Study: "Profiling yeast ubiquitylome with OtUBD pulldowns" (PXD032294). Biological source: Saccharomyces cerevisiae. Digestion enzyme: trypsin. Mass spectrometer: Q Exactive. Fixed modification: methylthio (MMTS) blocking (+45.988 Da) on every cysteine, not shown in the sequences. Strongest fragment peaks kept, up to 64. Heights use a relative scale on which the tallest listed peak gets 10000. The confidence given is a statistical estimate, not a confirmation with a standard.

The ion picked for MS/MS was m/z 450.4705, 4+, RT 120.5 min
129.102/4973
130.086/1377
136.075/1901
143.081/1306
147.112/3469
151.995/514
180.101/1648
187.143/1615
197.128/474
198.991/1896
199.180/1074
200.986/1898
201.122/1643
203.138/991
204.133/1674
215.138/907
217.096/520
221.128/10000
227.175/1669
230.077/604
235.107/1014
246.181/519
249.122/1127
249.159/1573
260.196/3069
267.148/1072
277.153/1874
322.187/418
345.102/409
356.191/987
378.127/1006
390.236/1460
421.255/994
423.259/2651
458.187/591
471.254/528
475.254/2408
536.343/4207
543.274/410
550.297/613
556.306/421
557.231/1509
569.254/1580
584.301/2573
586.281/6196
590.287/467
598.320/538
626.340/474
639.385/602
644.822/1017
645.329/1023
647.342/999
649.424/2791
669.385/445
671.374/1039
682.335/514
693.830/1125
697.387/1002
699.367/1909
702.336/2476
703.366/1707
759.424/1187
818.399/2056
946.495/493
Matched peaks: 221.128 (a2) | 129.102 (y1-H2O) | 147.112 (y1) | 702.336 (y12 2+) | 475.254 (y4) | 818.399 (y7) | 703.366 (y6) | 204.133 (y2) | 130.086 (y1-NH3) | 249.122 (b2) | 693.830 (y12-NH3 2+) | 645.329 (y11 2+ M+1) | 644.822 (y11 2+) | 378.127 (FDD internal) | 458.187 (DDLN internal) | 471.254 (DLNK internal) | 946.495 (y8) | 590.287 (y5)
Best hit: TFFDDLNKDLDRDGK [0.99]
Modified residues: none
Chemical formula: C78H119N21O28
Calculated monoisotopic mass: 1797.8533 Da
Precursor error: -0.2 ppm
Share of listed intensity explained: 37%
Backbone bonds with an ion: 10 of 14
Protein: ATP-dependent RNA helicase DBP6 (DBP6, P53734)
Protein positions: 579-593
Taxon: Saccharomyces cerevisiae